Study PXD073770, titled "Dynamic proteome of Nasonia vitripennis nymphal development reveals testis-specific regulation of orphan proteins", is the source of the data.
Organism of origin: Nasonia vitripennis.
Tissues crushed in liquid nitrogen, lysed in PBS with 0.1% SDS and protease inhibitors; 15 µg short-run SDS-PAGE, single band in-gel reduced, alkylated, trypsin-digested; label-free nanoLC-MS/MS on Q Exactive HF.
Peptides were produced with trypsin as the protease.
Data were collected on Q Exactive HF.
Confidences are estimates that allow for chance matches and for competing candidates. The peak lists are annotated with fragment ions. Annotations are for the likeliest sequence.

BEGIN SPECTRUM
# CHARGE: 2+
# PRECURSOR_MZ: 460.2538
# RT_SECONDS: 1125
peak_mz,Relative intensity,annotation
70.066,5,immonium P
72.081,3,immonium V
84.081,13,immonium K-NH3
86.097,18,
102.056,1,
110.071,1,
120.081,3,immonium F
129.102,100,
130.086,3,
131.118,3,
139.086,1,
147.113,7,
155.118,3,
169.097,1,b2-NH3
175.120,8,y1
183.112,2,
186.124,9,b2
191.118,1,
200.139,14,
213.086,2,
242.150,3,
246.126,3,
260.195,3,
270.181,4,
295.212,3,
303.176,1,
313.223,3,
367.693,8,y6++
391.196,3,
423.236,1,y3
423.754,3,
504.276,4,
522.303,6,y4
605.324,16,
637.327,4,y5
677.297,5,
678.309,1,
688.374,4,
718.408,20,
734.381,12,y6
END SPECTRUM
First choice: GKPDVFTR (confident, 98%)
Calculated monoisotopic mass: 918.4923 Da; Cleavages seen: 5 of 7; Precursor neutral mass: 918.493 Da; Order not fixed by the main ion series: G1-K2, F6-T7